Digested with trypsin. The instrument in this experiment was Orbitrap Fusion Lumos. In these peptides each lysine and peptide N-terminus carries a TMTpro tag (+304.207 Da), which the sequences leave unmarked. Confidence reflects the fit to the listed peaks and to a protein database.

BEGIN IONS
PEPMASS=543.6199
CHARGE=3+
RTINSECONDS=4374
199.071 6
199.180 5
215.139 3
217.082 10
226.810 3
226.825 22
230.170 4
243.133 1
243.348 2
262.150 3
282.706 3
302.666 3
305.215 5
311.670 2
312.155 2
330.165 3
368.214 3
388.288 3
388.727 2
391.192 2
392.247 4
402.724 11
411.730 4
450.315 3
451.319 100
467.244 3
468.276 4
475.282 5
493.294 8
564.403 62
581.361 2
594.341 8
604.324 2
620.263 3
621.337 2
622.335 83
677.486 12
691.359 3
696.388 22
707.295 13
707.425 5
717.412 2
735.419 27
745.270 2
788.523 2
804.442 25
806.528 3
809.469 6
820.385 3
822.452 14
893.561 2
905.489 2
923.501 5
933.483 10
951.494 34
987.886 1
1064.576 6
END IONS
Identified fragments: 262.150 [y2], 391.192 [y3], 620.263 [y5], 707.295 [y6], 820.385 [y7], 468.276 [b1], 581.361 [b2], 696.388 [b3], 809.469 [b4], 305.215 [cleaved tag]
Potential peptides:
- YLDLISNDESR (fairly high, 90%)
Modifications: only the fixed ones | Elemental formula: C64[13C]7H114N16[15N]2O25 | Theoretical neutral mass: 1627.8378 Da | Cleavages seen: 8 of 10 | Observed mass: 1627.838 Da